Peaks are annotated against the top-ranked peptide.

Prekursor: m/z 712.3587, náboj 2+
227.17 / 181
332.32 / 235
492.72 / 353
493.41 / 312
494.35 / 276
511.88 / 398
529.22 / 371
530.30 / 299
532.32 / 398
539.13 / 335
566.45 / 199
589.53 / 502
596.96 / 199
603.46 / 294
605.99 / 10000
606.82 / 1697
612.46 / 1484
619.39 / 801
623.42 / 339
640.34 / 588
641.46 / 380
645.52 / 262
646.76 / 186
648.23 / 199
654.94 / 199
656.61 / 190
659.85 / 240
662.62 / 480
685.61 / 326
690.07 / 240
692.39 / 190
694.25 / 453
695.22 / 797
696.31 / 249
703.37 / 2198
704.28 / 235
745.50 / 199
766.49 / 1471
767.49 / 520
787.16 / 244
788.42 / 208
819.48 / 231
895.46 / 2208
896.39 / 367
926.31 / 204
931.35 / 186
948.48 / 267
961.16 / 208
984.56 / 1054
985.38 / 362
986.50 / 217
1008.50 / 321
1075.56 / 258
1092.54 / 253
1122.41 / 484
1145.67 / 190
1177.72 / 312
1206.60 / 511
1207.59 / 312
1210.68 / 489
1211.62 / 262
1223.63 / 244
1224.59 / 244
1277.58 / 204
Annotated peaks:
332.32: y3
529.22: b5
532.32: y5
612.46: y11 2+
619.39: y6
640.34: b6-H2O
703.37: parent-H2O 2+
766.49: y7
767.49: y7 iso1
788.42: b7-NH3
895.46: y8
896.39: y8 iso1
1008.50: y9
1075.56: b10-NH3
1092.54: b10
1223.63: y11
1277.58: b12
Assignment: SITNLEFSEANAK
How sure: secure, 99%
Modifications: none
Calculated mass: 1422.6991 Da
Mass error: +2.6 ppm
Intensity explained: 32%
Stretches of unproven order: S1-I2, T3-N4, E9-A10, N11-A12

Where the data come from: The study's record names Bathymodiolus thermophilus and Bathymodiolus azoricus. Peptides were generated by digestion with trypsin. Fragment m/z values are accurate only to about 0.5.